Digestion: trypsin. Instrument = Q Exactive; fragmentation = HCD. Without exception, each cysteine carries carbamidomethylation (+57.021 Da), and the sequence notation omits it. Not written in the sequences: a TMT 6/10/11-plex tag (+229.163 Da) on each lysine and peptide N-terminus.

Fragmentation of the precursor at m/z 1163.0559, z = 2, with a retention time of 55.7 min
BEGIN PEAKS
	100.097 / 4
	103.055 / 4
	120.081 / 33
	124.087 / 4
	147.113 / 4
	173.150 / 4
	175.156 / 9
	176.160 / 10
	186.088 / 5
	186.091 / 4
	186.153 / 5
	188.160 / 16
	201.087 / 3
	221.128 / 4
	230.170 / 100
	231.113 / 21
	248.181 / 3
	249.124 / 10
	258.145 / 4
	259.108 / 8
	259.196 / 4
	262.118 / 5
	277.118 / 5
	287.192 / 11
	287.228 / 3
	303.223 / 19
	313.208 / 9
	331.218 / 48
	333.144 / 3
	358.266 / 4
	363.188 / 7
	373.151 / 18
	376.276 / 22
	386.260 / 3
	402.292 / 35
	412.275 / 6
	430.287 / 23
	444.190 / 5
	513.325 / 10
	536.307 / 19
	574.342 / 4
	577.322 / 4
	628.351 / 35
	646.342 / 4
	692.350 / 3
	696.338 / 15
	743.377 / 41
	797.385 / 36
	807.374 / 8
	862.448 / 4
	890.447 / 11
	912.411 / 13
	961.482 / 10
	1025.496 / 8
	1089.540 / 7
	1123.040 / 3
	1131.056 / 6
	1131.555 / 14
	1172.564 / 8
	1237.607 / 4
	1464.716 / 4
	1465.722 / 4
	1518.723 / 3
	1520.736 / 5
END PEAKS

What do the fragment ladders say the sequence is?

Charge 2+ and m/z 1163.0559 put the neutral mass of the precursor at 2324.097 Da.

y ions read from the C-terminal end; the starting point is water plus a proton (19.018):
y1 376.276: +357.258 = K(+229.16)
y2 536.307: +160.031 = C(+57.02)
y3 696.338: +160.031 = C(+57.02)
y4 797.385: +101.047 = T
y5 912.411: +115.026 = D
y7 1172.564: +260.153 = a gap (could be F + L/I, in either order)
y ion 1518.723: +346.159 = a gap that this step does not resolve
Last y ion to MH+: 806.38 = a gap that this step does not resolve

From a start of one proton (1.007), the b ions read from the N-terminal end:
b1 331.218: +330.211 = T with the terminal +229.16
b2 430.287: +99.069 = V
b3 577.322: +147.035 = M(+15.99)
b4 692.350: +115.028 = D
b5 807.374: +115.024 = D

What the steps support is TVM[+15.9949]DD(346.159 Da)(260.153 Da)DTCCK; they leave the rest open.

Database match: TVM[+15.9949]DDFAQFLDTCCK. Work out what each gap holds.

346.159 Da is FAQ, whose residues add up to 346.164.
260.153 Da is FL, whose residues add up to 260.152.
Peptide mass: 2324.089 Da (calculated).

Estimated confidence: 99%
Peak labels:
- F immonium, 120.081
- whole tag, 230.170
- a1, 303.223
- b1, 331.218
- y1-H2O, 358.266
- y1, 376.276
- a2, 402.292
- b2-H2O, 412.275
- b2, 430.287
- b3-CH4SO, 513.325
- y2, 536.307
- b3, 577.322
- b4-CH4SO, 628.351
- b4, 692.350
- y3, 696.338
- b5-CH4SO, 743.377
- y4, 797.385
- b5, 807.374
- b6-CH4SO, 890.447
- y5, 912.411
- b7-CH4SO, 961.482
- b8-CH4SO, 1089.540
- p-CH4SO++, 1131.056
- p-CH4SO++ isotope, 1131.555
- y7, 1172.564
- b11-CH4SO, 1464.716
- b11-CH4SO isotope, 1465.722
- y10, 1518.723